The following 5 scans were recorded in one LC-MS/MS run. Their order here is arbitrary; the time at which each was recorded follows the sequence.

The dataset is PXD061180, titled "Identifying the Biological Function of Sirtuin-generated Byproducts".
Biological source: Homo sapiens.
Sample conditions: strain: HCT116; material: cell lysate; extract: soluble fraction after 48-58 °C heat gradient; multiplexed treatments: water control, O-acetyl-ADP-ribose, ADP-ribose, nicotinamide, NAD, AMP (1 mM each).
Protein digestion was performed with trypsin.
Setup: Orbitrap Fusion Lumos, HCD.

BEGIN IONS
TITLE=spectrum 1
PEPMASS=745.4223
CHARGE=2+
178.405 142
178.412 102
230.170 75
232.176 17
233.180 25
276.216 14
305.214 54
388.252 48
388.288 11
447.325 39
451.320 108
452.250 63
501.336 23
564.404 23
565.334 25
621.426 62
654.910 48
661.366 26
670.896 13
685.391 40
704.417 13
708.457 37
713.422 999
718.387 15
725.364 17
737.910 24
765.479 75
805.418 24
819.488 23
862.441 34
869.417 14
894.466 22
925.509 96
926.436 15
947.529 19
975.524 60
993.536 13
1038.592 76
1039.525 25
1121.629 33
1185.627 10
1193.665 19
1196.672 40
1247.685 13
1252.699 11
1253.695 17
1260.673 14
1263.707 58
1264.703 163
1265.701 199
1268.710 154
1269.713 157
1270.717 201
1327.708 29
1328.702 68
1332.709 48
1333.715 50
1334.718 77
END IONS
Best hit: [TMTpro]-M[Oxidation]IC[Carbamidomethyl]GSGLK[TMTpro] 99%
Fragment ions:
  451.320 y1+
  564.404 y2+
  621.426 y3+
  708.457 y4+
  765.479 y5+
  925.509 y6+
  1038.592 y7+
  452.250 b1+
  565.334 b2+
  725.364 b3+
  869.417 b5+
  926.436 b6+
  1039.525 b7+
  501.336 b2-CH4SO+
  661.366 b3-CH4SO+
  718.387 b4-CH4SO+
  805.418 b5-CH4SO+
  862.441 b6-CH4SO+
  975.524 b7-CH4SO+
  713.422 precursor-CH4SO++
  305.214 intact tag
Retention time: 21.0 min

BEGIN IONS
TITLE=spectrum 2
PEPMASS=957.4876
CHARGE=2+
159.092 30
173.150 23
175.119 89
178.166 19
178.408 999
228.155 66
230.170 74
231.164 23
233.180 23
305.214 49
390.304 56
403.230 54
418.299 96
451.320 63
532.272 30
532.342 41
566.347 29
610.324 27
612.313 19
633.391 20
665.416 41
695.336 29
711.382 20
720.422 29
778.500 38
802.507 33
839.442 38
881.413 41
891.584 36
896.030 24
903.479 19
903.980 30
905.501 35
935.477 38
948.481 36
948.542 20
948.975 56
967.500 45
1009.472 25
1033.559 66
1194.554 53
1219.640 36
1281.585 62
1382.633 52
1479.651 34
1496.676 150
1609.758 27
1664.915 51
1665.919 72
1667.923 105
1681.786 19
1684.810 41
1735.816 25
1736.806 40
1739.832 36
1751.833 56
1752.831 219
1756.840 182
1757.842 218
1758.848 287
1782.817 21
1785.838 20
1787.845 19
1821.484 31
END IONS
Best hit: [TMTpro]-LNTSGQQWYEVER 99%
Fragment ions:
  175.119 y1+
  403.230 y3+
  532.272 y4+
  695.336 y5+
  881.413 y6+
  1009.472 y7+
  1194.554 y9+
  1281.585 y10+
  1382.633 y11+
  1496.676 y12+
  418.299 b1+
  532.342 b2+
  633.391 b3+
  720.422 b4+
  905.501 b6+
  1033.559 b7+
  1219.640 b8+
  1479.651 y12-NH3+
  390.304 a1+
  948.481 precursor-H2O++
  948.975 precursor-NH3++
  159.092 immonium W
  305.214 intact tag
Retention time: 34.9 min

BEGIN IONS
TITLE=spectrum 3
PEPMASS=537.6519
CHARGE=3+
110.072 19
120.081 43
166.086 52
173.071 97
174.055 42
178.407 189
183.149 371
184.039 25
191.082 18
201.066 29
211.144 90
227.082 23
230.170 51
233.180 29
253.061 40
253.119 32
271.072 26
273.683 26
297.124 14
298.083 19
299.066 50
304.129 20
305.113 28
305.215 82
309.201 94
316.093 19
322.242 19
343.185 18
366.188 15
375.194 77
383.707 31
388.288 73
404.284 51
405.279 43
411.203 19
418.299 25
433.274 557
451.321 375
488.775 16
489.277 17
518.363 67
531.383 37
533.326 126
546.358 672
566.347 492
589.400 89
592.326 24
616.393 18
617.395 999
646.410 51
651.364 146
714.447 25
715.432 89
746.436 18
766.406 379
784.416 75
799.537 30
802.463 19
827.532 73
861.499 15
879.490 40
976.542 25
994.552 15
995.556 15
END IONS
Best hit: [TMTpro]-QLAPIW[Dioxidation]DK[TMTpro] 90%
Fragment ions:
  451.321 y1+
  566.347 y2+
  784.416 y3+
  994.552 y5+
  433.274 b1+
  546.358 b2+
  617.395 b3+
  714.447 b4+
  827.532 b5+
  766.406 y3-H2O+
  383.707 y3-H2O++
  879.490 y4-H2O+
  976.542 y5-H2O+
  488.775 y5-H2O++
  405.279 a1+
  518.363 a2+
  589.400 a3+
  799.537 a5+
  183.149 internal PI-CO
  211.144 internal PI
  305.215 intact tag
  489.277 y5-H2O++ isotope
  995.556 y5+ isotope
Retention time: 47.7 min

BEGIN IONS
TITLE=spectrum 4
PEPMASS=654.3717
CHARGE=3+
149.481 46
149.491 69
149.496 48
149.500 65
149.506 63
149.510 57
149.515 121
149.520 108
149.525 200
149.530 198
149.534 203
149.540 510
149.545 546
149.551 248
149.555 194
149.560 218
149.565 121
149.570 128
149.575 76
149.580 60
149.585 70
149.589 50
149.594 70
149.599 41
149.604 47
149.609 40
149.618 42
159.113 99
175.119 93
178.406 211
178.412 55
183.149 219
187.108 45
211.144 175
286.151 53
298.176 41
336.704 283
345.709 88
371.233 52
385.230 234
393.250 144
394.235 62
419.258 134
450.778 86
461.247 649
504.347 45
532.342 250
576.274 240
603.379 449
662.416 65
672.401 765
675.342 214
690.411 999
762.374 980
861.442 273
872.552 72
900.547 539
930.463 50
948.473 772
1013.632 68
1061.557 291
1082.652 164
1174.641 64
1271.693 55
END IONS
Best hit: [TMTpro]-NLASPLLSVSVDGTQR 99%
Fragment ions:
  175.119 y1+
  461.247 y4+
  576.274 y5+
  675.342 y6+
  762.374 y7+
  861.442 y8+
  948.473 y9+
  1061.557 y10+
  1174.641 y11+
  1271.693 y12+
  419.258 b1+
  532.342 b2+
  603.379 b3+
  690.411 b4+
  900.547 b6+
  1013.632 b7+
  286.151 y2-NH3+
  930.463 y9-H2O+
  672.401 b4-H2O+
  1082.652 b8-H2O+
  504.347 a2+
  662.416 a4+
  872.552 a6+
  159.113 internal SV-CO
  183.149 internal PL-CO
  187.108 internal SV
  211.144 internal PL
  298.176 internal SPL
Retention time: 63.5 min

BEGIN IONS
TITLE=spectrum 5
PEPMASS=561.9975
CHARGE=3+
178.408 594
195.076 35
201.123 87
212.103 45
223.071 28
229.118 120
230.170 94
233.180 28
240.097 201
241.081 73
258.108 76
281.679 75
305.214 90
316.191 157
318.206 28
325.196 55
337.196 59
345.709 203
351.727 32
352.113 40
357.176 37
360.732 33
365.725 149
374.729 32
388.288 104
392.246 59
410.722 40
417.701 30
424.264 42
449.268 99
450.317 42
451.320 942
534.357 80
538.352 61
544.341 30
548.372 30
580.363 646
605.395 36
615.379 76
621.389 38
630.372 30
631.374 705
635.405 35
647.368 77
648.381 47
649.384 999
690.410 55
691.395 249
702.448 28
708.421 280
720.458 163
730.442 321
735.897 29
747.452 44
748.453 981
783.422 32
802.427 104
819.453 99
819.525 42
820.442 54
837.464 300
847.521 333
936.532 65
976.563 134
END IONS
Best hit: [TMTpro]-SGLSVVEQEK[TMTpro] 99%
Fragment ions:
  451.320 y1+
  580.363 y2+
  708.421 y3+
  837.464 y4+
  936.532 y5+
  392.246 b1+
  449.268 b2+
  649.384 b4+
  748.453 b5+
  847.521 b6+
  976.563 b7+
  281.679 y2-H2O++
  690.410 y3-H2O+
  691.395 y3-NH3+
  345.709 y3-H2O++
  819.453 y4-H2O+
  820.442 y4-NH3+
  410.722 y4-NH3++
  544.341 b3-H2O+
  631.374 b4-H2O+
  730.442 b5-H2O+
  534.357 a3+
  621.389 a4+
  720.458 a5+
  819.525 a6+
  201.123 internal LS
  229.118 internal VE
  240.097 internal EQ-H2O
  258.108 internal EQ
  357.176 internal VEQ
  305.214 intact tag
Retention time: 29.1 min